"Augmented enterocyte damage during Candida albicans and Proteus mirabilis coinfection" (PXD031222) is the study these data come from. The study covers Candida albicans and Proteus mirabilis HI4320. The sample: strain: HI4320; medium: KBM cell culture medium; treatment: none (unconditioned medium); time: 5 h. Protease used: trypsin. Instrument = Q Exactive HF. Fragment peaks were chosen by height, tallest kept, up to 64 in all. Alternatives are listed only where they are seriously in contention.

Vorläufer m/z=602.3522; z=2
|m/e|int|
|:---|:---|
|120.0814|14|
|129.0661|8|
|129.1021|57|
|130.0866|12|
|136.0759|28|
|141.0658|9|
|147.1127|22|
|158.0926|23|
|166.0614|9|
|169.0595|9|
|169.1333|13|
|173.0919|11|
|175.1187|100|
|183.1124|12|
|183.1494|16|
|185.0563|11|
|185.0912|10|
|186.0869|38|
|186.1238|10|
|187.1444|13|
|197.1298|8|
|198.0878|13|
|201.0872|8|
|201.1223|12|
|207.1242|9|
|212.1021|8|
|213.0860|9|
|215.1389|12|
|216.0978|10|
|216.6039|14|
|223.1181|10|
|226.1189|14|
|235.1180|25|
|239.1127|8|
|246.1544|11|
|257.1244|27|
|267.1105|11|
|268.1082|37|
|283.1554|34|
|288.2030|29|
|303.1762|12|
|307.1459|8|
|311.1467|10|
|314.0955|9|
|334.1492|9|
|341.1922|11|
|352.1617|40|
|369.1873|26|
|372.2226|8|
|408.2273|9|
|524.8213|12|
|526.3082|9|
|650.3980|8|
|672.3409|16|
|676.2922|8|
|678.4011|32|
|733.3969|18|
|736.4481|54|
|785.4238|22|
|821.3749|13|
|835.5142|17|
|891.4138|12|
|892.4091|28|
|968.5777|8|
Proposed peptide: [Delta:H(2)C(2)]-EGRVPLHTLR
ID confidence: likely, 75%
Next best: none
Peaks accounted for:
158.0926,y1-NH3
175.1187,y1
185.0912,a2
213.0860,b2
283.1554,b5^2+
288.2030,y2
341.1922,a3
352.1617,b3-NH3
369.1873,b3
372.2226,y3-NH3
408.2273,b7^2+
524.8213,y9^2+
526.3082,y4
650.3980,a6
678.4011,b6
736.4481,y6
835.5142,y7